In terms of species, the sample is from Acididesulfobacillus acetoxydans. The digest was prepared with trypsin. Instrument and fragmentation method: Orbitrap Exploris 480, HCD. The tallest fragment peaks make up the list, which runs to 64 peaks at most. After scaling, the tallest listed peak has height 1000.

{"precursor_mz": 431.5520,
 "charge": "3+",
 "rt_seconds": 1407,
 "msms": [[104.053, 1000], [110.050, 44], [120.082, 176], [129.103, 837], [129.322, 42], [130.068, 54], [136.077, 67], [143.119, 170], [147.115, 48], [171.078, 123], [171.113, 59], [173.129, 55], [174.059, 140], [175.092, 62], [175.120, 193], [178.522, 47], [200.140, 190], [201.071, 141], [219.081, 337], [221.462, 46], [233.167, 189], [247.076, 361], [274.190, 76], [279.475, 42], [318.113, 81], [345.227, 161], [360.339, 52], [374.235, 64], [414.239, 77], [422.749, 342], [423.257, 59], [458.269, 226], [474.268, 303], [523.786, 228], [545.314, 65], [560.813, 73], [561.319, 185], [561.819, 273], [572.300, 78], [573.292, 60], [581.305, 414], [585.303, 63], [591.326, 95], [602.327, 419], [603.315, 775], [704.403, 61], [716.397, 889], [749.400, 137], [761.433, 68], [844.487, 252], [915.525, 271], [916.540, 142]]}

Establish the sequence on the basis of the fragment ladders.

The precursor appears at m/z 431.5520 with charge 3+; its neutral mass is 1291.634 Da.

y ions, from the C-terminus, starting at water plus a proton (19.018):
y1 175.120: +156.102 = R
y2 274.190: +99.070 = V
y3 345.227: +71.037 = A
y4 474.268: +129.041 = E
y5 603.315: +129.047 = E
y6 716.397: +113.082 = L/I
y7 844.487: +128.090 = K
y8 915.525: +71.038 = A
Remainder from the last y ion to MH+: 377.12 = an unread stretch

These singly charged ions give only part of the sequence: [377.12 Da]AKLEEAVR. L stands for leucine or isoleucine, which have the same mass.

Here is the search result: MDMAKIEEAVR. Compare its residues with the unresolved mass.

377.12 = MDM (calculated 377.108)
Its calculated mass is 1291.626 Da, and the precursor gives 1291.634.

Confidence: 99%
Ions assigned:
- M immonium, 104.053
- int(AV-CO), 143.119
- int(AV), 171.113
- y1, 175.120
- int(AK), 200.140
- a2, 219.081
- b2, 247.076
- y2, 274.190
- int(DMA), 318.113
- y3, 345.227
- y7-NH3++, 414.239
- y7++, 422.749
- y8++, 458.269
- y4, 474.268
- y9++, 523.786
- y10-H2O++, 572.300
- y10++, 581.305
- y5-H2O, 585.303
- y5, 603.315
- y6, 716.397
- y7, 844.487
- y8, 915.525